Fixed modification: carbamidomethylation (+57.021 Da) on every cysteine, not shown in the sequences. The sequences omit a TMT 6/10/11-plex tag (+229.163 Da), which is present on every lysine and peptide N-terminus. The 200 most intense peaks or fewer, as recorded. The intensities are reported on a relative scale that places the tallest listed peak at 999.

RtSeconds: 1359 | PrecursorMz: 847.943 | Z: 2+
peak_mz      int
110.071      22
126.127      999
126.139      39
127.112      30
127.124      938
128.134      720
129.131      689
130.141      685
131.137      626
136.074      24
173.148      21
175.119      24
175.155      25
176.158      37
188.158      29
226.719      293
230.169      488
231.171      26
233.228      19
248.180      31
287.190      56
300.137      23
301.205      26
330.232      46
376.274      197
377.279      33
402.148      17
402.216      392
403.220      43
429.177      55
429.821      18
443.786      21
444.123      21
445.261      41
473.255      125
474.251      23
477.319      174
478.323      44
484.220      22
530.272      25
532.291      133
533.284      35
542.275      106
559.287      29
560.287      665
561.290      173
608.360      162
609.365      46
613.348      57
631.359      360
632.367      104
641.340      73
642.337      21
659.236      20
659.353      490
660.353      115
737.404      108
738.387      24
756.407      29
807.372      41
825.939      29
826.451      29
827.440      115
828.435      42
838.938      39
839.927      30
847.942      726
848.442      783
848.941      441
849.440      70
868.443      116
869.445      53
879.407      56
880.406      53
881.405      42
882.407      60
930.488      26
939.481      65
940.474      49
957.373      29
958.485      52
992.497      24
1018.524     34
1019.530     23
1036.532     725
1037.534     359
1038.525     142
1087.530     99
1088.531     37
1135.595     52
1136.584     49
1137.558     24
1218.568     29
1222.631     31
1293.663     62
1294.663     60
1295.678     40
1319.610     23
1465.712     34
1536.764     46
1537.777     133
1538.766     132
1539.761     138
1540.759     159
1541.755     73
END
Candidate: GN(+0.98)ASVPAMEMTK, 0.99
Modifications: deamidation on N2; Formula: C66[13C]8H125N15[15N]2O23S2; Matched intensity: 87%; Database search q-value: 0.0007; Measured neutral mass: 1693.871 Da
Interpreted peaks:
126.127	reporter ion
127.124	reporter ion
128.134	reporter ion
129.131	reporter ion
130.141	reporter ion
131.137	reporter ion
230.169	intact tag
231.171	intact tag+i
287.190	b1
300.137	int. PAM
376.274	y1
377.279	y1+i
402.216	b2
403.220	b2+i
429.177	int. PAME
445.261	a3
473.255	b3
474.251	b3+i
477.319	y2
478.323	y2+i
532.291	a4
542.275	b4-H2O
560.287	b4
561.290	b4+i
608.360	y3
609.365	y3+i
631.359	a5
632.367	a5+i
641.340	b5-H2O
642.337	b5-H2O+i
659.353	b5
660.353	b5+i
737.404	y4
738.387	b6-H2O
756.407	b6
827.440	b7
828.435	b7+i
838.938	p-H2O(2+)
847.942	p(2+)
848.442	p(2+)+i
848.941	p(2+)+2i
849.440	p(2+)+3i
868.443	y5
869.445	y5+i
930.488	a8
939.481	y6
940.474	y6+i
958.485	b8
1018.524	y7-H2O
1019.530	y7-H2O+i
1036.532	y7
1037.534	y7+i
1038.525	y7+2i
1087.530	b9
1088.531	b9+i
1135.595	y8
1136.584	y8+i
1218.568	b10
1222.631	y9
1293.663	y10
1294.663	y10+i
1295.678	y10+2i
1319.610	b11

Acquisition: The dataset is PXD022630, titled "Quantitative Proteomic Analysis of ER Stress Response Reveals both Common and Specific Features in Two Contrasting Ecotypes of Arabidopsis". Sample: Arabidopsis thaliana. The sample: material: whole seedlings. Enzyme: trypsin. For these measurements the instrument was Q Exactive and fragmentation was done by HCD.